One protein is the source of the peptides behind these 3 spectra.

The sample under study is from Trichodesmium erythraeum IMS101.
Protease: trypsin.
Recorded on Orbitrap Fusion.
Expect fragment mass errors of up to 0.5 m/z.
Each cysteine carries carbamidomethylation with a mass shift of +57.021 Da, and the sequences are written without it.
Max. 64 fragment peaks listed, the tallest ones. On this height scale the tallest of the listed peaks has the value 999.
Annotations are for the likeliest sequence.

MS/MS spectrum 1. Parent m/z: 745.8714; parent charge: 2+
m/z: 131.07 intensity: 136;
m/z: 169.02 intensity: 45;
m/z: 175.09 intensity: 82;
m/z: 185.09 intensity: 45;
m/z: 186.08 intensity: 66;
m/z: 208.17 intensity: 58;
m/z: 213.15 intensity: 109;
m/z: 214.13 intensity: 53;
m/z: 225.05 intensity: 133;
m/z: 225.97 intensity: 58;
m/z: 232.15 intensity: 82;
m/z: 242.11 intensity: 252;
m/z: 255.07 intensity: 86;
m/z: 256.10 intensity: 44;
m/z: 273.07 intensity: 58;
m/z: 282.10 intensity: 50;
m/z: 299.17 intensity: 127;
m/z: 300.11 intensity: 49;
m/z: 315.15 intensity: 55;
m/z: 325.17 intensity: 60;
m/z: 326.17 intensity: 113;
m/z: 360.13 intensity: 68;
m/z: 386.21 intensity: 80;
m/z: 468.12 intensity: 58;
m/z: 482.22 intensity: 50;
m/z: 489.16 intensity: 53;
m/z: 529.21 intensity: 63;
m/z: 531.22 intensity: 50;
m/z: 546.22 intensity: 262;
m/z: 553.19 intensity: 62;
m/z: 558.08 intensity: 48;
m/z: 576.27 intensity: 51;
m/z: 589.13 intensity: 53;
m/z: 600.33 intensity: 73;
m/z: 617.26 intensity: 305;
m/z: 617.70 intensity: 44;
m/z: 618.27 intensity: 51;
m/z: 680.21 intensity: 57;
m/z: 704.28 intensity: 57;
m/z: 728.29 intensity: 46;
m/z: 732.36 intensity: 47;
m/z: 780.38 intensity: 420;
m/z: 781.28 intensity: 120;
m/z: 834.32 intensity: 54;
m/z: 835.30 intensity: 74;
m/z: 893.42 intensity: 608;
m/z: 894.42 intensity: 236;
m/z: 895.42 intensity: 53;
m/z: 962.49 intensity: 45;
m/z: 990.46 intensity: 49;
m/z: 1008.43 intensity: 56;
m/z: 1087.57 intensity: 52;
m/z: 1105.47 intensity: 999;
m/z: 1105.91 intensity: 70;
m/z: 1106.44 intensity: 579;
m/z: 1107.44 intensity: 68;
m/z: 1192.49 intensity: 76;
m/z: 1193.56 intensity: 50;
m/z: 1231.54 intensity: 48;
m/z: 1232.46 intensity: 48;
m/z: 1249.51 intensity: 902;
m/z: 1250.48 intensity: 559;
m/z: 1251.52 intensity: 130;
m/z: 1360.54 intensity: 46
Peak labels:
175.09 → y1
225.05 → b2-NH3
232.15 → y2
242.11 → b2
282.10 → b3-NH3
299.17 → b3
360.13 → y3
386.21 → b4
529.21 → y4-NH3
546.22 → y4
553.19 → y9++
600.33 → y5-NH3
617.26 → y5
780.38 → y6
781.28 → y6 isotope
893.42 → y7
894.42 → y7 isotope
990.46 → y8-H2O
1008.43 → y8
1087.57 → y9-H2O
1105.47 → y9
1192.49 → y10
1193.56 → y10 isotope
1249.51 → y11
1250.48 → y11 isotope
1360.54 → y12-NH3
Proposed sequence: IQGSPDLYAWQGR
Probability: 0.99

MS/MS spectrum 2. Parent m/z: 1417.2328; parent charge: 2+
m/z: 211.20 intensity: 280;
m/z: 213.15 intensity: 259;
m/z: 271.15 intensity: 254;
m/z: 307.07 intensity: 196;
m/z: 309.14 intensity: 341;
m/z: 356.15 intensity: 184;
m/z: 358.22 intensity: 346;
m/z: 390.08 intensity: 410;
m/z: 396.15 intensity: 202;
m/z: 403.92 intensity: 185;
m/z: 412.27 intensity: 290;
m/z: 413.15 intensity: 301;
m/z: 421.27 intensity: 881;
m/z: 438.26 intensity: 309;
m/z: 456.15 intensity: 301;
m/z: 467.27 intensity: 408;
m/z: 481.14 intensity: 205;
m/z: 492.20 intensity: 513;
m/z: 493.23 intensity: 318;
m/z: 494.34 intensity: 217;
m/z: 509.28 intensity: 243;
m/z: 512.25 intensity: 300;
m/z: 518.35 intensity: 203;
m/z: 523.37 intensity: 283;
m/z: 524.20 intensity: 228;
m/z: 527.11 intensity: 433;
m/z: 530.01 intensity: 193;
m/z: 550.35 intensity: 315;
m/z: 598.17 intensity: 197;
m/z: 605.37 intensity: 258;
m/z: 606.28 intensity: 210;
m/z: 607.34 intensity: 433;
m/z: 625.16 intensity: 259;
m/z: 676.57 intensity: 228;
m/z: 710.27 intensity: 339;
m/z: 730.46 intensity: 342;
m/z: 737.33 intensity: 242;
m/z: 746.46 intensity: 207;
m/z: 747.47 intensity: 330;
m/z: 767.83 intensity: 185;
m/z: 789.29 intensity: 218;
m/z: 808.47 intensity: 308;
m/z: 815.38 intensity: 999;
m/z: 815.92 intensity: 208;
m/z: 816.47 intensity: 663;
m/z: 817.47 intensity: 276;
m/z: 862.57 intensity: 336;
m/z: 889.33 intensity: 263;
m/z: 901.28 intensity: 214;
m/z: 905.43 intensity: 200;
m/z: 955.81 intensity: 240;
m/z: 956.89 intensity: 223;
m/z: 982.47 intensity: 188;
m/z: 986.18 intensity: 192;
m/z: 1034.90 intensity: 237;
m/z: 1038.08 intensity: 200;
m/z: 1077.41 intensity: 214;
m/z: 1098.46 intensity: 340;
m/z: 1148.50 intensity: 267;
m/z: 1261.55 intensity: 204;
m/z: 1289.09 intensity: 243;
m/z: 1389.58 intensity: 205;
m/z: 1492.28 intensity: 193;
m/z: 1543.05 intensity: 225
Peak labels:
213.15 → b2
307.07 → y2
421.27 → y3
438.26 → b4-H2O
456.15 → b4
492.20 → y4
509.28 → b5-H2O
527.11 → b5
605.37 → y5
737.33 → b7
746.46 → y13++
808.47 → b8
815.38 → y7
905.43 → b9-NH3
1077.41 → y9
1098.46 → b11-H2O
1148.50 → y10
1261.55 → y11
Proposed sequence: DPWGAPLANPPLLETLAFDPILANCK
Probability: 0.99

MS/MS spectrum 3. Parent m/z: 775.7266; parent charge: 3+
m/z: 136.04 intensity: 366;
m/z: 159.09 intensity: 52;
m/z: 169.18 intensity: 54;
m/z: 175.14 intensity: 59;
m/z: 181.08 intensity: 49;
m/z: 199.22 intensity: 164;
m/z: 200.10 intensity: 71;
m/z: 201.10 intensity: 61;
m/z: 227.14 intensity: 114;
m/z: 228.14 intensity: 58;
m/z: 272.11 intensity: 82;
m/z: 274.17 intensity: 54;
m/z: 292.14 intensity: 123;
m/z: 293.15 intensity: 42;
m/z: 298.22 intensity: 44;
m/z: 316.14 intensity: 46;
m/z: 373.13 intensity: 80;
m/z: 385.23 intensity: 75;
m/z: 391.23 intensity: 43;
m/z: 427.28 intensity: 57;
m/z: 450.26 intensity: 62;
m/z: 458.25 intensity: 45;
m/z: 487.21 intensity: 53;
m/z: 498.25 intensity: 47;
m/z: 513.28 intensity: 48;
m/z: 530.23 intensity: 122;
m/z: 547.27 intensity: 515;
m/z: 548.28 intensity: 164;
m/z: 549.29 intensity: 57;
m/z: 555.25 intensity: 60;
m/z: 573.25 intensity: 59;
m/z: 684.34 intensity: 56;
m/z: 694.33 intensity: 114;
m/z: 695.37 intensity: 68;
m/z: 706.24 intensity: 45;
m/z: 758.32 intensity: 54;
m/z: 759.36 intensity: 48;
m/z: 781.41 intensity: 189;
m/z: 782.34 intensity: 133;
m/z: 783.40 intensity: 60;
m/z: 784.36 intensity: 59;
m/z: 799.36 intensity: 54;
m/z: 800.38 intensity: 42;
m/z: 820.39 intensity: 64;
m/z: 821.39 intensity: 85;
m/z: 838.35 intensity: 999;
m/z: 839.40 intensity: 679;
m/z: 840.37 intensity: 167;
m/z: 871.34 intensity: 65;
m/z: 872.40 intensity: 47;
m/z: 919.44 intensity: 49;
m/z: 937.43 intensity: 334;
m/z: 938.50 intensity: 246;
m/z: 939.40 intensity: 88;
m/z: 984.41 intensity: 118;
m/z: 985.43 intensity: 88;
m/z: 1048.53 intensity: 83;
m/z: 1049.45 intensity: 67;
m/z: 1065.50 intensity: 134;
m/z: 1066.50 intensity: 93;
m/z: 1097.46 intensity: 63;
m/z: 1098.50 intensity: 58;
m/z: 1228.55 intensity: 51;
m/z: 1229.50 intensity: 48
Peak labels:
136.04 → imm Y
159.09 → imm W
175.14 → y1
199.22 → a2
227.14 → b2
274.17 → y5++
298.22 → b3
427.28 → b4
450.26 → y4
498.25 → b5
530.23 → y5-NH3
547.27 → y5
548.28 → y5 isotope
684.34 → b6
694.33 → y6
695.37 → y6 isotope
781.41 → y7
799.36 → b7
820.39 → y8-H2O
821.39 → y16++ or y8-NH3
838.35 → y8
839.40 → y8 isotope
919.44 → y9-H2O
937.43 → y9
984.41 → b10
985.43 → b10 isotope
1048.53 → y10-NH3
1049.45 → y10-NH3 isotope
1065.50 → y10
1066.50 → y10 isotope
1228.55 → y11
1229.50 → y11 isotope
Proposed sequence: LIAEAWDAGGLYQVGSFPAFGR
Probability: 0.99

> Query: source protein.
Glycogen debranching enzyme GlgX (Tery_5016, Q10UZ6).

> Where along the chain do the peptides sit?
DPWGAPLANPPLLETLAFDPILANCK (359-384), LIAEAWDAGGLYQVGSFPAFGR (385-406), IQGSPDLYAWQGR (435-447).

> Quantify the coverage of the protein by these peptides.
Out of 706 residues, 61; that is 9%.